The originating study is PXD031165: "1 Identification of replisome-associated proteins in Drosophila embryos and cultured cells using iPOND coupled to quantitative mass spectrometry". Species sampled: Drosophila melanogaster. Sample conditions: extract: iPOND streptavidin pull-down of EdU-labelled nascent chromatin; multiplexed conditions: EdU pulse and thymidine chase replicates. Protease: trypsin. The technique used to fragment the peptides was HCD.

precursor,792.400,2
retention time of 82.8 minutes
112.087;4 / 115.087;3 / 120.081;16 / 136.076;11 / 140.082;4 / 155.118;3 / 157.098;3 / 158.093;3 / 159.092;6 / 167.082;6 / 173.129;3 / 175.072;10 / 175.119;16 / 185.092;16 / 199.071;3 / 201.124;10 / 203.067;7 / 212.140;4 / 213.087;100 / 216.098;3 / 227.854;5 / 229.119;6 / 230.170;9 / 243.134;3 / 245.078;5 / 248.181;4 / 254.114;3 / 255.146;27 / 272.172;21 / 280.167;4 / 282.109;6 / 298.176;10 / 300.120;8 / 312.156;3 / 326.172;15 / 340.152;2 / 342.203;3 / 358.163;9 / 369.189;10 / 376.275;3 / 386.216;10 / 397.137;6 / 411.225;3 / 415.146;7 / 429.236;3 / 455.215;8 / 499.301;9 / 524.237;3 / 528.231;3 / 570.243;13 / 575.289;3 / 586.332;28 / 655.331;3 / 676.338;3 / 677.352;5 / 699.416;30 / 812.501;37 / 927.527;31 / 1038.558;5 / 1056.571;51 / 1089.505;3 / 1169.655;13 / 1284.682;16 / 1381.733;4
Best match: DSPDIEDLLSLNPR
Est. probability: 99%
Runners-up: n/a
Modified residues: none | Theoretical neutral mass: 1582.7839 Da | Bonds covered: 12 of 13 | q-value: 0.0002 | From protein: Dihydropyrimidine dehydrogenase [NADP(+)] (su(r), Q4TWT4) | Position in protein: 10-23 | Protein's organism: Drosophila melanogaster | Neutral mass: 1582.785 Da
Peak annotations:
175.119 y1
272.172 y2
386.216 y3
499.301 y4
586.332 y5
699.416 y6
812.501 y7
927.527 y8
1056.571 y9
1169.655 y10
1284.682 y11
1381.733 y12
203.067 b2
300.120 b3
415.146 b4
528.231 b5
158.093 y1-17
255.146 y2-17
369.189 y3-17
1038.558 y9-18
282.109 b3-18
397.137 b4-18
175.072 a2
157.098 SP-28 internal
167.082 SP-18 internal
173.129 LS-28 internal
185.092 SP internal
201.124 LS internal
213.087 PD internal
229.119 DI internal
243.134 IE internal
245.078 ED internal
326.172 PDI internal
340.152 DIE-18 internal
342.203 DLL internal
358.163 DIE internal
429.236 DLLS internal
455.215 PDIE internal
570.243 PDIED internal
112.087 R-17 immonium